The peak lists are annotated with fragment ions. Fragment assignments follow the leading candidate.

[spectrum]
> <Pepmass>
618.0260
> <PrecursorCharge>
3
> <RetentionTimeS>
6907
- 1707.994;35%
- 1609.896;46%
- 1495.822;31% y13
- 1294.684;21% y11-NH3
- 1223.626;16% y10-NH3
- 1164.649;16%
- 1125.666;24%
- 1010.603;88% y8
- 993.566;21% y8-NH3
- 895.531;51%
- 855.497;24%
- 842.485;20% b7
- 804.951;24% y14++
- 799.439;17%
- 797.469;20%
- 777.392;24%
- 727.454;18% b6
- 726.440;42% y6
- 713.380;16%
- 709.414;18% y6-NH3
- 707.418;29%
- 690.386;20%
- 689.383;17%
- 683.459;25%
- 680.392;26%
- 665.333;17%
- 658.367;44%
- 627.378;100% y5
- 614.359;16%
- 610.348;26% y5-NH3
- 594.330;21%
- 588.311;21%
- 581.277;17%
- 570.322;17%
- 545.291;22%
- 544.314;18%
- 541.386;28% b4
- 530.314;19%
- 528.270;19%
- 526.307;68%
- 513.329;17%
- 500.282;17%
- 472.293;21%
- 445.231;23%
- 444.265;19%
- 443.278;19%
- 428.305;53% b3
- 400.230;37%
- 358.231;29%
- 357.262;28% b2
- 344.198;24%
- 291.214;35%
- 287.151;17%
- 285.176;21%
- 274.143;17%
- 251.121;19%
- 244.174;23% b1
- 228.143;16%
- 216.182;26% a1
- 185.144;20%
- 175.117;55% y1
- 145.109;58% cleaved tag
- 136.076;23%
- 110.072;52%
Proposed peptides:
#1 [iTRAQ4plex]-VLALADDQRVPLLER [0.99]
Mass error: -7.4 ppm
Bonds covered: 9 of 14
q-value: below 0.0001
Protein match: Polyphosphate kinase (ppk, B7JBX8)
Protein's organism: Acidithiobacillus ferrooxidans
Precursor neutral mass: 1851.056 Da

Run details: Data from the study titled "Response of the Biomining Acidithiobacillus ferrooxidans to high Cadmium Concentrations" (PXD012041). Material from Acidithiobacillus ferrooxidans ATCC 53993 was analysed. Recorded for this sample: strain: ATCC 53993; material: cells; itraq mix: control (114), adapted to 100 mM CdSO4 (115), 60 min shock in 75 mM CdSO4 (116). Digested with trypsin. Mass spectrometer: TripleTOF 5600.